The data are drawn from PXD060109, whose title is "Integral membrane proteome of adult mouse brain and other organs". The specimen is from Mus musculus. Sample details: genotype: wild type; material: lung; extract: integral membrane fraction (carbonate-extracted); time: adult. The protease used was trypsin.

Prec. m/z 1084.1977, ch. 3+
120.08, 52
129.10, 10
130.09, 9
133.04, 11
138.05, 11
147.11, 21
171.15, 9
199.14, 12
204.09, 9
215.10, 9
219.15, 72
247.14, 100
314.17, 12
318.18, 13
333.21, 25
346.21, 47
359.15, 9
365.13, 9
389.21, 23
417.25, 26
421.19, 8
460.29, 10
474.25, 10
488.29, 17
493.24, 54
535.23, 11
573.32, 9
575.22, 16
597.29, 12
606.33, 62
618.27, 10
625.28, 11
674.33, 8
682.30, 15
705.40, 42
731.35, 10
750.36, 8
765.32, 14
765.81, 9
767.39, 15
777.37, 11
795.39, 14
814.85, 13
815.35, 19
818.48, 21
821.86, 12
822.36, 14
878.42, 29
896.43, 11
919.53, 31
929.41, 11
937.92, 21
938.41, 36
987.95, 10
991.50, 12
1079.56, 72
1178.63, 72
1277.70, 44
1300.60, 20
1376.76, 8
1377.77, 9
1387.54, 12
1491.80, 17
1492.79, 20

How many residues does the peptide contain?
Peptide length = 30 residues.

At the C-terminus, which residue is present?
It is lysine (K).

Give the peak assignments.
147.11 → y1 +K
333.21 → y3 +SV
493.24 → y4 +C(cam)
606.33 → y5 +L
705.40 → y6 +V
818.48 → y7 +L
919.53 → y8 +T
1079.56 → y9 +C(cam)
1178.63 → y10 +V
1277.70 → y11 +V
1376.76 → y12 +V
1491.80 → y13 +D
247.14 → b2 +FV
346.21 → b3 +V
417.25 → b4 +A
488.29 → b5 +A
1300.60 → b12
937.92 → b18 2+
129.10 → y1-H2O
130.09 → y1-NH3
821.86 → b16-H2O 2+
822.36 → b16-NH3 2+
219.15 → a2
460.29 → a5
171.15 → internal VV-CO
199.14 → internal VV
215.10 → internal VD
314.17 → internal VDV
359.15 → internal DGSV
120.08 → imm F
133.04 → imm C(cam)
938.41 → b18 2+ M+1

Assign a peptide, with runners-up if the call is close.
FVVAAGEDM(ox)HQVTDGSVDVVVC(cam)TLVLC(cam)SVK
Conf.: very high

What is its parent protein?
Methyltransferase hypoxia inducible domain containing 1 (Methig1, Q76I26), residues 122 to 151; the same sequence is also encoded elsewhere (other genes: 2).

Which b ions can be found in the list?
b2, b3, b4, b5, b12 and b18.

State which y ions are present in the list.
y1, y3, y4, y5, y6, y7, y8, y9, y10, y11, y12 and y13.

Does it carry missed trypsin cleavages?
The peptide contains none.